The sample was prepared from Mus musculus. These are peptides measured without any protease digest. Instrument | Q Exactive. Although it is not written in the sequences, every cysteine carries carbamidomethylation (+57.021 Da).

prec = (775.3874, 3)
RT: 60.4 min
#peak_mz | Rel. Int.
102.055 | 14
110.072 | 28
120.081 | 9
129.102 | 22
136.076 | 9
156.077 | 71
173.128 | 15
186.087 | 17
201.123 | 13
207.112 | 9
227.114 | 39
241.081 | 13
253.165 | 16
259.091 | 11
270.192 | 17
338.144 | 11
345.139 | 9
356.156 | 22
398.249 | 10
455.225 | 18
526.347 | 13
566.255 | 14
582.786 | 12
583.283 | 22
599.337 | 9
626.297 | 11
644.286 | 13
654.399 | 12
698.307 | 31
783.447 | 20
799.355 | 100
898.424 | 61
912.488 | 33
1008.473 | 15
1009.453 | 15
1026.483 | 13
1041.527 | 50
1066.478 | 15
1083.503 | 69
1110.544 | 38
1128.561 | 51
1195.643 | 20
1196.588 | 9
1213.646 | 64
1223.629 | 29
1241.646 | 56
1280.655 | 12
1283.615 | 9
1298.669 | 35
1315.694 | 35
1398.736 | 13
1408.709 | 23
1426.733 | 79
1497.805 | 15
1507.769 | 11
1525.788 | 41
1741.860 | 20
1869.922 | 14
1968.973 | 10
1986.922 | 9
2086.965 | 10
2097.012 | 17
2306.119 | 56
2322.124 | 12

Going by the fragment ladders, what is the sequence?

Precursor record: m/z 775.3874 | charge 3+ | neutral mass 2323.140 Da.

y series, C-terminal end first, starting from the mass of water plus a proton (19.018):
y1 156.077: +137.059 = H
y2 227.114: +71.037 = A
y3 356.156: +129.042 = E
y4 455.225: +99.069 = V
y5 583.283: +128.058 = Q
y6 698.307: +115.024 = D
y7 799.355: +101.048 = T
y8 898.424: +99.069 = V
y9 1026.483: +128.059 = Q
y10 1083.503: +57.020 = G
y11 1196.588: +113.085 = L/I
y12 1283.615: +87.027 = S
From the final y ion to the whole peptide (MH+): 1040.53 = an unassigned stretch

With a proton (1.007) as the starting point, the b ladder from the N-terminus reads:
b2 270.192: +269.185 = a mass that would fit L/I + R
b3 398.249: +128.057 = Q
b4 526.347: +128.098 = K
b5 654.399: +128.052 = Q
b6 783.447: +129.048 = E
b7 912.488: +129.041 = E
b8 1041.527: +129.039 = E
b9 1128.561: +87.034 = S
b10 1241.646: +113.085 = L/I
b11 1298.669: +57.023 = G
b12 1426.733: +128.064 = Q
b13 1525.788: +99.055 = V
b15 1741.860: +216.072 = a mass that would fit D + T, or E + S
b16 1869.922: +128.062 = Q
b17 1968.973: +99.051 = V
MH+ - H2O - last b ion: 337.16 = an unassigned stretch

Combined: <gap 269.185>QKQEEESLGQVTDQVEAH. These steps give only the mass of each gap. Any L could be I.

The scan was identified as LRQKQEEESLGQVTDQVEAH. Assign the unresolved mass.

- LR: calculated 269.185, observed 269.185
Total: 2323.140 Da calculated, 2323.140 Da from the precursor.

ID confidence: very strong, 99%
Fragment ions:
mz,ion
799.36,y7
1426.73,b12
156.08,y1
1083.50,y10
1213.65,a10
898.42,y8
1241.65,b10
1128.56,b9
1041.53,b8
1525.79,b13
227.11,y2
1110.54,b9-H2O
1298.67,b11
912.49,b7
698.31,y6
1223.63,b10-H2O
110.07,imm(H)
1408.71,b12-H2O
583.28,y5
356.16,y3
1741.86,b15
783.45,b6
455.23,y4
186.09,int(GQ)
270.19,b2
253.17,b2-NH3
173.13,int(SL-CO)
1066.48,y10-NH3
1009.45,y9-NH3
1497.81,a13
1008.47,y9-H2O
566.26,y5-NH3
1869.92,b16
102.06,imm(E)
1026.48,y9
241.08,int(EE-H2O)
201.12,int(SL)
526.35,b4
1398.74,a12
1280.66,b11-H2O
654.40,b5
1507.77,b13-H2O
338.14,y3-H2O
259.09,int(EE)
398.25,b3
1968.97,b17
1196.59,y11
1283.62,y12
345.14,int(TDQ)